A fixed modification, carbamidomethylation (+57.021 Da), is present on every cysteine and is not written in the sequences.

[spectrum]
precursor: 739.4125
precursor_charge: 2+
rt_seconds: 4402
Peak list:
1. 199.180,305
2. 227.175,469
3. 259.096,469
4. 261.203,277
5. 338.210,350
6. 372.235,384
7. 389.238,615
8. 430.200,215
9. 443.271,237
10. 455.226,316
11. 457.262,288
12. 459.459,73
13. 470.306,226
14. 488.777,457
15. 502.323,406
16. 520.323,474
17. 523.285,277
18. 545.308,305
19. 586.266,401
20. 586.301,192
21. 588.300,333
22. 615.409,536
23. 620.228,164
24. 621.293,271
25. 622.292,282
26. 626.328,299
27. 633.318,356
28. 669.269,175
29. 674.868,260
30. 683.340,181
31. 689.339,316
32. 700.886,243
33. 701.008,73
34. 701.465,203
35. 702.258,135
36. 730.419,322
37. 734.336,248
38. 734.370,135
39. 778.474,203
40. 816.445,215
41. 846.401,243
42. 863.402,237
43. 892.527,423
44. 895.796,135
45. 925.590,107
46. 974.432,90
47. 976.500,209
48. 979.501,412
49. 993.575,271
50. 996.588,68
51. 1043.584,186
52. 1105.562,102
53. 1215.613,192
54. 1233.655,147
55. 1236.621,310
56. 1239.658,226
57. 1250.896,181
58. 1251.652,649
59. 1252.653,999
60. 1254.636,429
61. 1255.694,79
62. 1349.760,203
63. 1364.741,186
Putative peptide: LIEETNYLLELK [confident]
Theoretical neutral mass: 1476.8076 Da | Mass error: +2.0 ppm | Intensity explained: 43% | Precursor neutral mass: 1476.810 Da
Fragment annotation: y(10) isotope = 1252.653, y(10) = 1251.652, y(3) = 389.238, y(5) = 615.409, b(2) = 227.175, y(8)-NH3^2 = 488.777, y(7) = 892.527, y(4) = 502.323, b(3)-H2O = 338.210, p-H2O^2 = 730.419, a(2) = 199.180, y(10)^2 = 626.328, y(8) = 993.575, b(7)-NH3 = 846.401, b(7) = 863.402, b(8) = 976.500, y(6) = 778.474, b(5) = 586.301, y(11) = 1364.741, y(10)-H2O = 1233.655, y(9)-NH3 = 1105.562

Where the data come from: The specimen is from Flavobacterium johnsoniae. Conditions of this sample: medium: CYE medium. Protease for the digest: trypsin. Measured on timsTOF Pro.